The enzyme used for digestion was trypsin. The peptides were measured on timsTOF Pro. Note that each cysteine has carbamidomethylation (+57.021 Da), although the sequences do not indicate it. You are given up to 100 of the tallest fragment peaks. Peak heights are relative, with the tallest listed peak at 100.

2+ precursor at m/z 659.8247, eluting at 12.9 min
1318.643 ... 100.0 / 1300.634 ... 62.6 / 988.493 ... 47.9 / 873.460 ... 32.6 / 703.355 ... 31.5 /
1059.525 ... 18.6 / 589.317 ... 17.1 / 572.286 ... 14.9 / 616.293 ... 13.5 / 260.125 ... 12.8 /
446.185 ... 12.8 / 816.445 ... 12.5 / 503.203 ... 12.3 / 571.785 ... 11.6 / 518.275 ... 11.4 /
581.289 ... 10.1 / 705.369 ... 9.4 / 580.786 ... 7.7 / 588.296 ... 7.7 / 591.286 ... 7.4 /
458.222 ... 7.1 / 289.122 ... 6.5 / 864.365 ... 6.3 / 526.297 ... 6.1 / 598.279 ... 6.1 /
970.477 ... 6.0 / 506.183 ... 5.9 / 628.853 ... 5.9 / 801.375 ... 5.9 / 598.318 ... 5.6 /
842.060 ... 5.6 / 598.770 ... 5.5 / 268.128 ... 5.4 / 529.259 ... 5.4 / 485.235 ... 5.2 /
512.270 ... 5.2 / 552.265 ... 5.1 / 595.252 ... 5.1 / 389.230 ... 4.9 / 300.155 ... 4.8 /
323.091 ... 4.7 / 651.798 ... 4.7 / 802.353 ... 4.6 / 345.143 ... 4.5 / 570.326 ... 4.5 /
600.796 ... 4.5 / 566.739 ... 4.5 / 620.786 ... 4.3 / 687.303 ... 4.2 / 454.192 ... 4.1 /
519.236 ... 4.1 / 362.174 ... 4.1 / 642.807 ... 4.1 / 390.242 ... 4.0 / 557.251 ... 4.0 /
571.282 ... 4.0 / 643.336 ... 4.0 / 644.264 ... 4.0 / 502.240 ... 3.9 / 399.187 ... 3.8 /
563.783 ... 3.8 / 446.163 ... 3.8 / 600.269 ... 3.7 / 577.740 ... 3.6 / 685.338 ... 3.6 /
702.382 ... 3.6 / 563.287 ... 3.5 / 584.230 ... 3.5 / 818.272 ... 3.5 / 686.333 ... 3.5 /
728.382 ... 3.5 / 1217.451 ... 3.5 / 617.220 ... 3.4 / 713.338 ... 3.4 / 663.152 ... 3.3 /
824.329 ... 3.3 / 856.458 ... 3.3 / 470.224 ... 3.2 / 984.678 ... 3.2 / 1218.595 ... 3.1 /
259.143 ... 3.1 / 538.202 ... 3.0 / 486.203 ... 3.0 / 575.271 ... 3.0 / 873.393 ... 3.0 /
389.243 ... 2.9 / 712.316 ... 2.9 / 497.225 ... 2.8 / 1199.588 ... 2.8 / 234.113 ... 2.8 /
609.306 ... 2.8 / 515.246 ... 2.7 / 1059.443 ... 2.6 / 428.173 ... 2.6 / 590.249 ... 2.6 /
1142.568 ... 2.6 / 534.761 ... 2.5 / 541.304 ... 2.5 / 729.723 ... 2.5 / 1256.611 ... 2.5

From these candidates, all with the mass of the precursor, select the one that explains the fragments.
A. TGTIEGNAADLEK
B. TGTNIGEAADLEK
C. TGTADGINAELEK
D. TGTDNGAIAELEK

C, peptide TGTADGINAELEK.

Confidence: 0.99
Peak identities: 389.243 -> y3, 518.275 -> y4, 589.317 -> y5, 703.355 -> y6, 816.445 -> y7, 873.460 -> y8, 988.493 -> y9, 1059.525 -> y10, 580.786 -> y11 2+, 609.306 -> y12 2+, 260.125 -> b3, 446.185 -> b5, 503.203 -> b6, 616.293 -> b7, 801.375 -> b9, 572.286 -> y5-NH3, 685.338 -> y6-H2O, 686.333 -> y6-NH3, 856.458 -> y8-NH3, 970.477 -> y9-H2O, 1142.568 -> y11-H2O, 571.785 -> y11-H2O 2+, 1199.588 -> y12-H2O, 600.796 -> y12-NH3 2+, 428.173 -> b5-H2O, 598.279 -> b7-H2O, 712.316 -> b8-H2O, 588.296 -> a7, 1318.643 -> precursor, 581.289 -> y11 2+ 13C